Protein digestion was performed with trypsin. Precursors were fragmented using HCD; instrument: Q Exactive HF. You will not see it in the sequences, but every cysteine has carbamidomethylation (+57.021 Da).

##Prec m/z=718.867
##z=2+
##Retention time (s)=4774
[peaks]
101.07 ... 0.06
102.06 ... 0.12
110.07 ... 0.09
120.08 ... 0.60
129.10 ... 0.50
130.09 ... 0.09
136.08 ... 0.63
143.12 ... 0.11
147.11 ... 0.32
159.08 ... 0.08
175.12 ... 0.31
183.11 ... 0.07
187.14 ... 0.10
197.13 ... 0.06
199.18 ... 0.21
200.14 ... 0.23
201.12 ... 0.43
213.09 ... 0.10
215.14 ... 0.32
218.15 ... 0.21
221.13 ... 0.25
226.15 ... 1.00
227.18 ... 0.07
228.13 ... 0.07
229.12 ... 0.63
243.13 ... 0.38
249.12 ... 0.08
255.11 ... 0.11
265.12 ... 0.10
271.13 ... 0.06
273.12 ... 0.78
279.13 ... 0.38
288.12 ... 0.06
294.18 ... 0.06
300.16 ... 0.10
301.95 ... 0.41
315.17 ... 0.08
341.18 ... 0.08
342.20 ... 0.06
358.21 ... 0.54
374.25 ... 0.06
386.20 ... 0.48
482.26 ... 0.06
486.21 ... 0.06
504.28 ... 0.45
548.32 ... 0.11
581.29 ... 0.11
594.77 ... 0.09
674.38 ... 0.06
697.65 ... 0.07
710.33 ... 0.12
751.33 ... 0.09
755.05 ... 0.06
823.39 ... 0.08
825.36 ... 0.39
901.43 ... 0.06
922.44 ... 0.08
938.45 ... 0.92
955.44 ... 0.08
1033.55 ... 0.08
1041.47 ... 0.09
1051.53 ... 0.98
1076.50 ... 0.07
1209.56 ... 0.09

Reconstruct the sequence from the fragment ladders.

Precursor: m/z 718.867; charge: 2+; neutral mass: 1435.719 Da.

Start at 19.018 (water plus a proton) and follow the y series from the C-terminus:
y1 147.11: +128.09 = K
y2 218.15: +71.04 = A
y ion 581.29: +363.14 = a gap of unknown composition
y ion 710.33: +129.04 = E
y ion 825.36: +115.03 = D
y ion 938.45: +113.09 = L/I
y ion 1051.53: +113.08 = L/I
Difference between MH+ and the last y ion: 385.20 = a gap of unknown composition

b ladder (N-terminus first), start = proton (1.007):
b2 159.08: +158.07 = tentatively A + S, or G + T, order unknown
b3 273.12: +114.04 = N
b4 386.20: +113.08 = L/I

These singly charged ions give only part of the sequence: {158.07}NLLLDE{363.14}AK. I and L are not distinguished.

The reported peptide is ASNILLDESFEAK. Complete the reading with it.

158.07 = AS (calculated 158.069)
363.14 = SFE (calculated 363.143)
Total: 1435.719 Da calculated, 1435.719 Da from the precursor.

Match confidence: very strong
Interpreted peaks:
1051.53,y9
938.45,y8
273.12,b3
120.08,imm F
358.21,a4
129.10,y1-H2O
386.20,b4
201.12,y2-NH3
825.36,y7
147.11,y1
200.14,y2-H2O
218.15,y2
710.33,y6
102.06,imm E
581.29,y5
255.11,b3-H2O
130.09,y1-NH3
315.17,SNI internal
159.08,b2
342.20,LLD internal
482.26,b5-NH3